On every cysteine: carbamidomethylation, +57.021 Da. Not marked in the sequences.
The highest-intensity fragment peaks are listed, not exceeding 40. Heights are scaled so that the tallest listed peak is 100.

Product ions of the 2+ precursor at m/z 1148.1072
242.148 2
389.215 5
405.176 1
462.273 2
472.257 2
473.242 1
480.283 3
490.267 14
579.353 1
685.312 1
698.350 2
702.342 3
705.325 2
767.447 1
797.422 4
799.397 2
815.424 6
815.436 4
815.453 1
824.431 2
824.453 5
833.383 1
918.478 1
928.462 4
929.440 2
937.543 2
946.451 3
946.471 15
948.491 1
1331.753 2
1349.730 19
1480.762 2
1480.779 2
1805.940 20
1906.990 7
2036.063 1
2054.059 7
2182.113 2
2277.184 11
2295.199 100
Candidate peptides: {"IQFTPDLMPSDILGTSVFSVK": "99%"}
Precursor error: +5.7 ppm
Bond coverage: 11 of 20
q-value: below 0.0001
Observed mass: 2294.200 Da
Order not fixed by the main ion series: P5-D6, P9-I12, G14-S16, F18-K21
Assigned peaks: 2295.199 = precursor, 1805.940 = y17, 1349.730 = y13, 946.471 = b8, 490.267 = b4, 1906.990 = y18, 2054.059 = y19, 815.424 = b7, 824.453 = y8, 389.215 = b3, 797.422 = y15 2+, 928.462 = b8-H2O, 480.283 = y4, 702.342 = b6, 2182.113 = y20, 1480.779 = y14, 929.440 = b8-NH3, 472.257 = b4-H2O, 937.543 = y9, 242.148 = b2, 462.273 = y4-H2O, 685.312 = b6-NH3, 2036.063 = y19-H2O, 918.478 = a8, 579.353 = y5, 473.242 = b4-NH3

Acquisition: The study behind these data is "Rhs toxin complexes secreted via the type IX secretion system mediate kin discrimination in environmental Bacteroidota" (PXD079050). Biological source: Chryseobacterium nematophagum. The sample: material: culture supernatant (secreted proteins); time: overnight culture; extract: TCA precipitation. Protease: trypsin. MS used: timsTOF HT.